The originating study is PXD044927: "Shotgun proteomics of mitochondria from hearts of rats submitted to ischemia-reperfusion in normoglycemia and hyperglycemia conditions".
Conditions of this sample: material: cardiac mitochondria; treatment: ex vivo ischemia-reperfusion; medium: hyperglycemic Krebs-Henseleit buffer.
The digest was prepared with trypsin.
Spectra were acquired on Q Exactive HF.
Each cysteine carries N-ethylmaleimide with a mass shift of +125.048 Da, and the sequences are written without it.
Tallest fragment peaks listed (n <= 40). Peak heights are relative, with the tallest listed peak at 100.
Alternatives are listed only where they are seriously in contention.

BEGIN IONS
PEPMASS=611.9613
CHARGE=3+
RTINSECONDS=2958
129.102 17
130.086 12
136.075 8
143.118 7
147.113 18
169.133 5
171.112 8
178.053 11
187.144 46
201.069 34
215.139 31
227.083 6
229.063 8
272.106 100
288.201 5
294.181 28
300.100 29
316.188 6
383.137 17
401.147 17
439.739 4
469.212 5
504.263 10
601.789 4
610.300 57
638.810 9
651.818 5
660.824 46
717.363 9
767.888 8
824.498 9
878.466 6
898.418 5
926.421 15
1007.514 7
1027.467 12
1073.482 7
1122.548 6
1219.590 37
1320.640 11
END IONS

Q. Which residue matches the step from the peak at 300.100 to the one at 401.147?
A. For a gap of 101.047, the match is threonine (T), with residue mass 101.048.

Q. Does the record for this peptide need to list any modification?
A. No, none to report.

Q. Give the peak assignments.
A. 147.113 = y1 +K | 294.181 = y2 +F | 878.466 = y7 | 439.739 = y7²⁺ | 1007.514 = y8 +E | 504.263 = y8²⁺ | 1122.548 = y9 +D | 1219.590 = y10 +P | 610.300 = y10²⁺ | 1320.640 = y11 +T | 660.824 = y11²⁺ | 717.363 = y12²⁺ +I | 767.888 = y13²⁺ +T | 300.100 = b2 +CA | 401.147 = b3 +T | 129.102 = y1-H2O | 130.086 = y1-NH3 | 601.789 = y10-NH3²⁺ | 651.818 = y11-H2O²⁺ | 383.137 = b3-H2O | 201.069 = a1 | 272.106 = a2 | 187.144 = int. TI-CO | 215.139 = int. TI | 316.188 = int. TIT

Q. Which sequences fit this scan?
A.
1. CATITPDEARVEEFK (0.99)

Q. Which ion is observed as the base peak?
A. mz=272.106; ion=a2; description=the first 2 residues (CA), charge 1+, minus CO

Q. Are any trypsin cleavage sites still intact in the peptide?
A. The sequence shows 1: after R10.

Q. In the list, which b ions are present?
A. b2 and b3.

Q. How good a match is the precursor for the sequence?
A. By calculation the m/z is 611.9611, which means an error of +0.3 ppm.